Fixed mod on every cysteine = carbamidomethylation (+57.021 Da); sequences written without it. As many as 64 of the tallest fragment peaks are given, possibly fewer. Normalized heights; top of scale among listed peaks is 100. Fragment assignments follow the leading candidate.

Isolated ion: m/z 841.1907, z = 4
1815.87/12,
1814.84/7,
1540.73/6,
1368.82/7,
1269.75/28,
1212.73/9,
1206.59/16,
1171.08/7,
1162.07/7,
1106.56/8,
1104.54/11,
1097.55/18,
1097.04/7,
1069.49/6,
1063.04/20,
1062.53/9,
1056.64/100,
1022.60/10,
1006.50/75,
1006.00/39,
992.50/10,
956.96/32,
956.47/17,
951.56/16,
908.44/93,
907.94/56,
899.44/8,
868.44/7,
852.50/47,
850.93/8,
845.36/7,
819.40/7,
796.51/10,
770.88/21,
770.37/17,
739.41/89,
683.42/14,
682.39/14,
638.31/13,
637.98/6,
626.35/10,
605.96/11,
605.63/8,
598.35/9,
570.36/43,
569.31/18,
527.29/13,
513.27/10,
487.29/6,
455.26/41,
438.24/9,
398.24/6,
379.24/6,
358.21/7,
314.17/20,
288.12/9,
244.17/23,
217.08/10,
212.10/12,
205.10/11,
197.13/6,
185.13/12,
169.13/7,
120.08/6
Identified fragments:
ion	m/z
y2	244.17
y3	358.21
y4	455.26
y5	569.31
y6	682.39
y7	739.41
y8	852.50
y9	951.56
y10	1022.60
b2	205.10
b16++	907.94
b16+++	605.63
b17++	956.47
b17+++	637.98
b18++	1006.00
b19++	1062.53
y4-NH3	438.24
b16-NH3++	899.44
b20-H2O++	1097.04
b20-NH3++	1097.55
b21-NH3++	1162.07
int SEA	288.12
int LGLN	398.24
Imm-F	120.08
b16+++ isotope	605.96
b17+++ isotope	638.31
b16++ isotope	908.44
b17++ isotope	956.96
b18++ isotope	1006.50
Proposed sequence: FGAPLFLSHPHFYNADPVLSEAVLGLNPNPK
Confidence: strong
Mods: none; Neutral mass: 3360.734 Da
Probably mixed in: IAEVGGVPYLLPLVNK/2 at m/z 841.50, with b2 185.13, b3 314.17, b6 527.29, y5 570.36, b7 626.35, y9 1056.64, y12 1269.75

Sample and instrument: The analysed material came from Mus musculus. Sample details: material: liver; extract: carbamyl-lysine peptide immunoenrichment. The peptides come from proteins digested with trypsin. Setup: Orbitrap Fusion Lumos, HCD.